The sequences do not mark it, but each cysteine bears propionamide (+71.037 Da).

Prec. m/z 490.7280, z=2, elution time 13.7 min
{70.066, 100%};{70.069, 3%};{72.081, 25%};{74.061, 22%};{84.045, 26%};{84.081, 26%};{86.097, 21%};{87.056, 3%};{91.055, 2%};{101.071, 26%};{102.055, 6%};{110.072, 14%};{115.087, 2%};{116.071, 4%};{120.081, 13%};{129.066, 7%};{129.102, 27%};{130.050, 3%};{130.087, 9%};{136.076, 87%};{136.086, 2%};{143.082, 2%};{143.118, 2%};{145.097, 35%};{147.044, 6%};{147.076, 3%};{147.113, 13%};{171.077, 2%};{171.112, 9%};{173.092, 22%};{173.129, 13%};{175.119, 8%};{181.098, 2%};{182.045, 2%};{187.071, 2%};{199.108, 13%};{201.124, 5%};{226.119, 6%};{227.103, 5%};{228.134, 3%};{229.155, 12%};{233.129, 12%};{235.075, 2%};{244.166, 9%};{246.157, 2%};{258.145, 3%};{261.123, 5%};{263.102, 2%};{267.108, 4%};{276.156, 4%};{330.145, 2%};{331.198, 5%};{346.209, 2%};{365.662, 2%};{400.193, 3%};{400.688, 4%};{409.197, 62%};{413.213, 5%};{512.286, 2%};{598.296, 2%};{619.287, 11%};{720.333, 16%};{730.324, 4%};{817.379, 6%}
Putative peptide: YPTCNSPK
Conf.: 99%
Mods: only the fixed ones
Molecular formula: C42H65N11O14S
Calculated monoisotopic mass: 979.4433 Da
Error: -1.9 ppm
Share of listed intensity explained: 58%
Backbone bonds with an ion: 6 of 7
Protein match: Receptor-type tyrosine-protein phosphatase zeta (PTPRZ1, P23471)
Organism: Homo sapiens
Observed mass: 979.441 Da
Assigned peaks: 147.113 = y1; 244.166 = y2; 331.198 = y3; 619.287 = y5; 720.333 = y6; 817.379 = y7; 409.197 = y7 2+; 261.123 = b2; 129.102 = y1-H2O; 130.087 = y1-NH3; 400.193 = y7-H2O 2+; 400.688 = y7-NH3 2+; 233.129 = a2; 171.112 = internal PT-CO; 181.098 = internal PT-H2O; 199.108 = internal PT; 70.066 = imm. P; 74.061 = imm. T; 84.081 = imm. K-NH3; 87.056 = imm. N; 136.076 = imm. Y

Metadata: Origin (species): Homo sapiens. Experimental condition: material: brain tissue, Brodmann area 39; extract: sarkosyl-insoluble fraction; clinical group: corticobasal degeneration. The enzyme used for digestion was trypsin. Run on Q Exactive HF, fragmented with HCD.